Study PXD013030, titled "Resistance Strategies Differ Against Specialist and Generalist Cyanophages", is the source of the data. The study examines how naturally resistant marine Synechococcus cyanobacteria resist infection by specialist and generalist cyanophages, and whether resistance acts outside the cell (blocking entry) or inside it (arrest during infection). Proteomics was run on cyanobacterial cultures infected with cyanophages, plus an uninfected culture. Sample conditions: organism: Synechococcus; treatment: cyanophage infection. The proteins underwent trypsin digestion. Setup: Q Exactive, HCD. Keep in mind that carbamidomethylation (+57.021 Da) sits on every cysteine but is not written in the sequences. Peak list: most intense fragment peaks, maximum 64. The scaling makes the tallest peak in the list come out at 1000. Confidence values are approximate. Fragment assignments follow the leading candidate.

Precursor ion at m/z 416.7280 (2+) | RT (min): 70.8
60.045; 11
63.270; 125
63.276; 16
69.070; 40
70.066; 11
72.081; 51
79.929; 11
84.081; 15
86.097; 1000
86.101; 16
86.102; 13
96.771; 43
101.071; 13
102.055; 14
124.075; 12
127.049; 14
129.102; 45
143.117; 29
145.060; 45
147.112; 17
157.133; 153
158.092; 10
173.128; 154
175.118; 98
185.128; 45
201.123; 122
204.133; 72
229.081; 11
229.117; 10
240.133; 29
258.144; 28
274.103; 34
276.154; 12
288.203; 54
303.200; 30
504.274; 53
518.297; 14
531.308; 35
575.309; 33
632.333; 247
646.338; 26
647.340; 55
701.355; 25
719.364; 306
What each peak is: 175.12 y1, 288.20 y2, 504.27 y4, 575.31 y5, 632.33 y6, 719.36 y7, 201.12 b2, 258.14 b3, 158.09 y1-NH3, 701.36 y7-H2O, 240.13 b3-H2O, 173.13 a2, 127.05 SG-H2O internal, 145.06 SG internal, 60.05 imm S, 86.10 imm L/I, 102.06 imm E
Sequences that fit:
1) ISGASELR (firm, 99%)
Modifications: none; Monoisotopic mass: 831.4450 Da; Mass error: -4.3 ppm; Explained intensity: 70%; Backbone bonds with an ion: 6 of 7; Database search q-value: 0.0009; Observed mass: 831.441 Da